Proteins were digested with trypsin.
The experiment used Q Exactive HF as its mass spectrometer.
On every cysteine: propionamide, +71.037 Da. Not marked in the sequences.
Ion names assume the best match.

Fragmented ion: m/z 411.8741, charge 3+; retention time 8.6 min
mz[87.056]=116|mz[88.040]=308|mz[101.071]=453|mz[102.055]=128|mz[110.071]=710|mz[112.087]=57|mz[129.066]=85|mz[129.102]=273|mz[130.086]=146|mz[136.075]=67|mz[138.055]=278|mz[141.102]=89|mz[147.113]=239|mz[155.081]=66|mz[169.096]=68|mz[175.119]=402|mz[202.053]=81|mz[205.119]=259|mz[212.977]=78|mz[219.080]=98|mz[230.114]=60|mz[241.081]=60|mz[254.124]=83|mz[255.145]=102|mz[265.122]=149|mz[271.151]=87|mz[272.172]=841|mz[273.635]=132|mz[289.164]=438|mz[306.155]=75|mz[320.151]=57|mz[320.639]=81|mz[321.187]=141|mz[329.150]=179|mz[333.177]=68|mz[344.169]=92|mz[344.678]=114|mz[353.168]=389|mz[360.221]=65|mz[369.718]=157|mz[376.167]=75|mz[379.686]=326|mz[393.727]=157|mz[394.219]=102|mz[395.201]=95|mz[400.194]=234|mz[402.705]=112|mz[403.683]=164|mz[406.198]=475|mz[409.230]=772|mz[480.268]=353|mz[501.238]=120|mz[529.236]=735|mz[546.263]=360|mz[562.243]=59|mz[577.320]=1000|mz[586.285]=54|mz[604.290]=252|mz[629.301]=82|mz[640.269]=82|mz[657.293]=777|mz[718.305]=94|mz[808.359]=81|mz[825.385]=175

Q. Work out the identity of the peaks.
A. y1 +R at 175.119; y2 +P at 272.172; y3 +H at 409.230; y3(2+) at 205.119; y4 +A at 480.268; y5 +P at 577.320; y5(2+) at 289.164; b2 +NR at 271.151; b3 +E at 400.194; b4 +E at 529.236; b4(2+) at 265.122; b5 +Q at 657.293; b5(2+) at 329.150; b7 +PA at 825.385; y2-17 at 255.145; y6-17(2+) at 344.678; b2-17 at 254.124; b5-17 at 640.269; b5-17(2+) at 320.639; b7-17 at 808.359; a1 at 87.056; a4 at 501.238; a5 at 629.301; precursor-17(3+) at 406.198; internal PA-28 at 141.102; internal PA at 169.096; internal PAH at 306.155; imm(Q) at 101.071; imm(E) at 102.055; imm(H) at 110.071; imm(R-17) at 112.087

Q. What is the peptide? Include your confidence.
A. NREEQPAHPR (almost certain, 99%)

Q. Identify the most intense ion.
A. Peak m/z 577.320 -> y5: the last 5 residues (PAHPR), charge 1+.

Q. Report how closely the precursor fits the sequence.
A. We calculate m/z 411.8743, so the error is -0.5 ppm.

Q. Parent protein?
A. Drebrin-like protein (DBNL, A6H7G2), residues 246 to 255.